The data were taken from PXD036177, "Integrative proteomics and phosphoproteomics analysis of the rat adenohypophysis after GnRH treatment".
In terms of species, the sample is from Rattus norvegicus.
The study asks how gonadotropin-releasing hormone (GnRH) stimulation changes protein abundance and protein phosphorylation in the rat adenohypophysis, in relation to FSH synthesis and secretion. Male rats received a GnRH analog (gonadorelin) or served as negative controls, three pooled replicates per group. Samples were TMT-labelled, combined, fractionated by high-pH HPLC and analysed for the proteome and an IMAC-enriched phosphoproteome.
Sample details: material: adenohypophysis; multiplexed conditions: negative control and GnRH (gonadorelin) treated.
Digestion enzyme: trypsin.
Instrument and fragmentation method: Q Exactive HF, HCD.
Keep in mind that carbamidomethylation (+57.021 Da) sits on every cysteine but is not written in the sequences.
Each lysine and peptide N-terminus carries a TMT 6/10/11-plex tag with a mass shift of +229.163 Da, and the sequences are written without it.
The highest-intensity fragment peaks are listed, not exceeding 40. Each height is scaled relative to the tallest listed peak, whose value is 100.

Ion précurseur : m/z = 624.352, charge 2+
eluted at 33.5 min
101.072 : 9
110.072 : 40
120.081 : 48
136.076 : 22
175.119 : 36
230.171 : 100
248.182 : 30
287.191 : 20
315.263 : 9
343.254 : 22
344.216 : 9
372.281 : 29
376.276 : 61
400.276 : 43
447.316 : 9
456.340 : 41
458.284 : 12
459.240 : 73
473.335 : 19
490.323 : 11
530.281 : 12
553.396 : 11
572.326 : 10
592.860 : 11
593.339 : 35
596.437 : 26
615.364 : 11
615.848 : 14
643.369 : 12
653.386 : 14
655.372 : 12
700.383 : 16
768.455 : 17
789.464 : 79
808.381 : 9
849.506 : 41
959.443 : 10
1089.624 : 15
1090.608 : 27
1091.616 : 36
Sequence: NDPVLFASR, high, 98%
Chemical formula: C53[13C]4H91N14[15N]O16
Intensity explained: 40%
Cleavages seen: 5 of 8
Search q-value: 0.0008
Source protein: Lysophosphatidylcholine acyltransferase 2 (Lpcat2, P0C1Q3)
Measured neutral mass: 1246.689 Da
Stretches of unproven order: P3-V4, F6-S8
Fragment ions:
Imm-F	120.081
y1	175.119
cleaved tag	230.171
b1	344.216
b2	459.240
y5	593.339
p-NH3++	615.848
b4	655.372
b5	768.455
y7	789.464